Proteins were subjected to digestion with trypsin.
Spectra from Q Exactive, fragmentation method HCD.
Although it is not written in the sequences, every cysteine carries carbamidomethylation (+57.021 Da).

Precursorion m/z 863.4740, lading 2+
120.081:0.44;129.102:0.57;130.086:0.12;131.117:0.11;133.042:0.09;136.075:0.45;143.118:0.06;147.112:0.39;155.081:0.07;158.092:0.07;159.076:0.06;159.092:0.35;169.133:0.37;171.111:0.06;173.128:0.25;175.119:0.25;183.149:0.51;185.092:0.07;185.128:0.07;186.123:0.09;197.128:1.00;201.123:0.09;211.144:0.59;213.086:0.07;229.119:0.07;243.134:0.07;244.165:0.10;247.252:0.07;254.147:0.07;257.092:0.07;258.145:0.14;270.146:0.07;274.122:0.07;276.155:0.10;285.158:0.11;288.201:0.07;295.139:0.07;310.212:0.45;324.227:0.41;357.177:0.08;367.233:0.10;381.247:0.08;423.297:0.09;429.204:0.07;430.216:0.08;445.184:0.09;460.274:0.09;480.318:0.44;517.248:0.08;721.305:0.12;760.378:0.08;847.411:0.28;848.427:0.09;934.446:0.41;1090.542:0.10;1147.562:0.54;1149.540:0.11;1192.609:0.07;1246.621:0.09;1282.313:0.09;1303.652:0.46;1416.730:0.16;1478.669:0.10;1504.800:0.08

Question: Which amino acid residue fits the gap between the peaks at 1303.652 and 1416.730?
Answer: They sit 113.078 apart, and that matches leucine or isoleucine (L/I) (residue mass 113.084).

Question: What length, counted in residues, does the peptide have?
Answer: 18 residues in total.

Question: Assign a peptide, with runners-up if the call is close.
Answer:
* VPIIGVGGVSSGQDALEK (prob. 99%)

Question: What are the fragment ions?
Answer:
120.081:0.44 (n/a);129.102:0.57 (y1-H2O);130.086:0.12 (y1-NH3);131.117:0.11 (n/a);133.042:0.09 (n/a);136.075:0.45 (n/a);143.118:0.06 (IG-CO internal);147.112:0.39 (y1);155.081:0.07 (n/a);158.092:0.07 (n/a);159.076:0.06 (n/a);159.092:0.35 (n/a);169.133:0.37 (a2);171.111:0.06 (IG internal);173.128:0.25 (n/a);175.119:0.25 (n/a);183.149:0.51 (PI-CO internal);185.092:0.07 (n/a);185.128:0.07 (AL internal);186.123:0.09 (n/a);197.128:1.00 (b2);201.123:0.09 (n/a);211.144:0.59 (PI internal);213.086:0.07 (n/a);229.119:0.07 (n/a);243.134:0.07 (LE internal);244.165:0.10 (n/a);247.252:0.07 (n/a);254.147:0.07 (n/a);257.092:0.07 (n/a);258.145:0.14 (y2-H2O);270.146:0.07 (n/a);274.122:0.07 (n/a);276.155:0.10 (y2);285.158:0.11 (n/a);288.201:0.07 (n/a);295.139:0.07 (n/a);310.212:0.45 (b3);324.227:0.41 (PII internal);357.177:0.08 (n/a);367.233:0.10 (n/a);381.247:0.08 (PIIG internal);423.297:0.09 (b4);429.204:0.07 (n/a);430.216:0.08 (n/a);445.184:0.09 (n/a);460.274:0.09 (y4);480.318:0.44 (b5);517.248:0.08 (n/a);721.305:0.12 (n/a);760.378:0.08 (y7);847.411:0.28 (y8);848.427:0.09 (n/a);934.446:0.41 (y9);1090.542:0.10 (y11);1147.562:0.54 (y12);1149.540:0.11 (n/a);1192.609:0.07 (n/a);1246.621:0.09 (y13);1282.313:0.09 (n/a);1303.652:0.46 (y14);1416.730:0.16 (y15);1478.669:0.10 (n/a);1504.800:0.08 (n/a)

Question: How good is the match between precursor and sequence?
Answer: The mass error is +1.5 ppm, as the calculated m/z is 863.4727.

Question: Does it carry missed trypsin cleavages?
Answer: Zero missed sites.